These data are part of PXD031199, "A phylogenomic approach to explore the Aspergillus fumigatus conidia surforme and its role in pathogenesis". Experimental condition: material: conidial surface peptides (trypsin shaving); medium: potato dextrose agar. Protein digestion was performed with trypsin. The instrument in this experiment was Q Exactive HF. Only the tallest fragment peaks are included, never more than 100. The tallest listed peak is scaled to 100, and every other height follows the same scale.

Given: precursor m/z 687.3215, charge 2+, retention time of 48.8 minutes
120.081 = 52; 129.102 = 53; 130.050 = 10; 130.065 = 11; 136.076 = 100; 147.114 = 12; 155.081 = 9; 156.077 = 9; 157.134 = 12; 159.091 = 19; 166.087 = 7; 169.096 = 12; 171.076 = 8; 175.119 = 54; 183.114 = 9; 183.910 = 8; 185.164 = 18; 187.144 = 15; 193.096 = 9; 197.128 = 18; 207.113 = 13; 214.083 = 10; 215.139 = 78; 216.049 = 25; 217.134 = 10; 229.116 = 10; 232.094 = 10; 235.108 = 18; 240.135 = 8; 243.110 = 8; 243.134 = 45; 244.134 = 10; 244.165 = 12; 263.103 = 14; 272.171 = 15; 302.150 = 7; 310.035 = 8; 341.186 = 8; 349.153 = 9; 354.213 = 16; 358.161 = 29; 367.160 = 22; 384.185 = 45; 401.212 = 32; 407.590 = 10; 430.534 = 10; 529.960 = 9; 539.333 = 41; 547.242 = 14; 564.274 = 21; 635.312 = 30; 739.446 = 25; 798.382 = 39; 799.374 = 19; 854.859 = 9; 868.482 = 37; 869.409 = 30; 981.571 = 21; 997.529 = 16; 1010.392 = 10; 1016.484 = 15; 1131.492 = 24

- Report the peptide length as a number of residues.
  11 residues in total.

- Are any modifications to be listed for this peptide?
  None to report.

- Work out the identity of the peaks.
  F immonium = 120.08 | Y immonium = 136.08 | y1 = 175.12 | internal AY-CO = 207.11 | a2 = 215.14 | internal AY = 235.11 | b2 = 243.13 | internal DF = 263.10 | b3 = 358.16 | y3-NH3 = 384.19 | y3 = 401.21 | y4-NH3 = 547.24 | y4 = 564.27 | y5 = 635.31 | y6 = 798.38 | y7 = 869.41 | y8 = 1016.48 | y9 = 1131.49

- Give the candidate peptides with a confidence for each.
  LEDFAYAYPER
Probability: 0.99